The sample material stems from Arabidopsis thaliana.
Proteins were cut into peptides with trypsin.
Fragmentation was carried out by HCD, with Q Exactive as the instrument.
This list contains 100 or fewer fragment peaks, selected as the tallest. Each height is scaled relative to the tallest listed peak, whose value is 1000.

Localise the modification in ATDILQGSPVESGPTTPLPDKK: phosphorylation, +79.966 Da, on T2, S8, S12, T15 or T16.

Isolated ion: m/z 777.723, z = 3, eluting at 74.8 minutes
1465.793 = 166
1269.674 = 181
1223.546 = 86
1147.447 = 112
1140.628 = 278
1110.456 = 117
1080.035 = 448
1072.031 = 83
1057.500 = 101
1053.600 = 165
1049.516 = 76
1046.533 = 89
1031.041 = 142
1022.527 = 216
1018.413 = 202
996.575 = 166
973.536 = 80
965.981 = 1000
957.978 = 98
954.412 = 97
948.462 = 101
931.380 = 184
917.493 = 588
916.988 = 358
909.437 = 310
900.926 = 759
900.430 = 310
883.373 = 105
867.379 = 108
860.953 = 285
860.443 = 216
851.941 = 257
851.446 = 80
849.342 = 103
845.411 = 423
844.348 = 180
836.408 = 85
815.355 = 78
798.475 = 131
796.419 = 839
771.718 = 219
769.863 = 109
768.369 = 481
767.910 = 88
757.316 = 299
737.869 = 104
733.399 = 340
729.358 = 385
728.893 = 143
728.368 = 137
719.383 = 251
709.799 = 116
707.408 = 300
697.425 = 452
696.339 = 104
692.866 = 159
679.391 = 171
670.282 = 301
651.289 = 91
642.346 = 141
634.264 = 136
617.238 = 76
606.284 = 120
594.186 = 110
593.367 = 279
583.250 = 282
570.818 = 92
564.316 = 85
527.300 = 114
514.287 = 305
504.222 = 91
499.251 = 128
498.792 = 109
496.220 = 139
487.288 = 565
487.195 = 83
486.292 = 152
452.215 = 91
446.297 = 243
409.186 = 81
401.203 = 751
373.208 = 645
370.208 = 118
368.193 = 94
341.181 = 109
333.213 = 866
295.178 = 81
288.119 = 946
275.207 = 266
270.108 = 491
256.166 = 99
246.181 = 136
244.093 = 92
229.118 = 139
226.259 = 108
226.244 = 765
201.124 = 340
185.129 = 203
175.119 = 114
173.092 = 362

Localized to S8: ATDILQGS(+79.97)PVESGPTTPLPDKK. ion(s): y14^2 at 733.399, y11 at 1140.628 and y12 at 1269.674 | fits: S8 | does not fit: S12. The evidence from b3 at 288.119, b4 at 401.203 and y18^2 at 965.981 fits S8 and not T2. Take y14^2 at 733.399, y11 at 1140.628 and y12 at 1269.674: this evidence fits S8 and not T15.

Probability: 0.99
Peaks accounted for:
965.981	y18^2
288.119	b3
796.419	y16-H3PO4^2
900.926	y17-NH3^2
401.203	b4
373.208	y3-NH3
917.493	y18-H3PO4^2 13C
487.288	y4
270.108	b3-H2O
697.425	y6
1080.035	y20^2
845.411	y16^2
173.092	b2
916.988	y18-H3PO4^2
733.399	y14^2
201.124	DI-CO internal
900.430	y17-H2O^2
909.437	y17^2
514.287	b5
860.953	y17-H3PO4^2 13C
1140.628	y11
275.207	y2
771.718	prec-H2O^3
1022.527	y19^2
860.443	y17-H3PO4^2
1269.674	y12
996.575	y9
1465.793	y14
1053.600	y10
486.292	a5
1031.041	y20-H3PO4^2
642.346	b6
229.118	DI internal
798.475	y7
527.300	y10^2
498.792	y9^2
341.181	PDK internal
849.342	b8-NH3
570.818	y11^2
767.910	y15-H3PO4^2
836.408	y16-H2O^2
973.536	y19-H3PO4^2